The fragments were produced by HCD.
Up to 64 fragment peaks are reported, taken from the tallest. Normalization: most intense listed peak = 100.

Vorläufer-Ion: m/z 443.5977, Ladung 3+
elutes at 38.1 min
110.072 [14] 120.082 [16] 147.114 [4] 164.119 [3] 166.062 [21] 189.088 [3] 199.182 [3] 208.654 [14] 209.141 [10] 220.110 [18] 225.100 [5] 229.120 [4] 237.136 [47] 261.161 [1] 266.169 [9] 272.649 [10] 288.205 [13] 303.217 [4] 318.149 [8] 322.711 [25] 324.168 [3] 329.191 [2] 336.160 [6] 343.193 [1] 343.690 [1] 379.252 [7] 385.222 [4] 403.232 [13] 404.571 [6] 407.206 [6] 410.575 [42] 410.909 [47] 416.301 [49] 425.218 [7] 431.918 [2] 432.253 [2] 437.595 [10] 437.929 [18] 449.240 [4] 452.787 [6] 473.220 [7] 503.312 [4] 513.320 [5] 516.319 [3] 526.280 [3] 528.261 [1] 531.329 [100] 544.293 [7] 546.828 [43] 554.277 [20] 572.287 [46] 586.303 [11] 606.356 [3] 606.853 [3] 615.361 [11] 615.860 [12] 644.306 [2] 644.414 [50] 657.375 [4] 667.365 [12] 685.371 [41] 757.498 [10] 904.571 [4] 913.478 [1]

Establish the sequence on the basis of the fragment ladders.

The precursor's neutral mass is 1327.771 Da, given m/z 443.5977 and charge 3+.

Series: y; read from: C-terminus; start: water plus a proton (19.018):
y1 147.114: +128.096 = K
y2 303.217: +156.103 = R
y3 416.301: +113.084 = L/I
y4 531.329: +115.028 = D
y5 644.414: +113.085 = L/I
y6 757.498: +113.084 = L/I
y7 904.571: +147.073 = F
Step from the final y ion to the whole peptide (MH+): 424.21 = unidentified residues

b series, read from the N-terminus, starting from a proton (1.007):
b2 237.136: +236.129 = a gap that may be H + V (this step gives no order)
b3 324.168: +87.032 = S
b4 425.218: +101.050 = T
b5 572.287: +147.069 = F
b6 685.371: +113.084 = L/I
b8 913.478: +228.107 = a gap that may be D + L/I, or E + V, or M + P (this step gives no order)
Between the last b ion and the whole peptide (MH+ - H2O): 397.29 = unidentified residues

Result: (236.129 Da)STFLLDLRK, incomplete where a mass is shown. Each L may be isoleucine.

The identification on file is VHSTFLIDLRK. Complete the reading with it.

236.129 = VH (calculated 236.127)
Its calculated mass is 1327.761 Da, and the precursor gives 1327.771.

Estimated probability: 0.99
Marked peaks: {"110.072": "Imm-H", "120.082": "Imm-F", "147.114": "y1", "189.088": "int(ST)", "208.654": "y3++", "209.141": "a2", "225.100": "int(HS)", "229.120": "int(ID)", "237.136": "b2", "261.161": "int(FL)", "266.169": "y4++", "303.217": "y2", "318.149": "int(STF-H2O)", "322.711": "y5++", "324.168": "b3", "336.160": "int(STF)", "343.193": "b6++", "379.252": "y6++", "385.222": "int(DLR)", "407.206": "b4-H2O", "410.575": "y10+++", "410.909": "y10+++ isotope", "416.301": "y3", "425.218": "b4", "437.595": "precursor-H2O+++", "449.240": "int(STFL)", "452.787": "y7++", "473.220": "int(HSTF)", "503.312": "y8++", "513.320": "y4-H2O", "531.329": "y4", "544.293": "a5", "546.828": "y9++", "554.277": "b5-H2O", "572.287": "b5", "606.356": "y10-H2O++", "606.853": "y10-H2O++ isotope", "615.361": "y10++", "615.860": "y10++ isotope", "644.414": "y5", "657.375": "a6", "667.365": "b6-H2O", "685.371": "b6", "757.498": "y6", "904.571": "y7", "913.478": "b8"}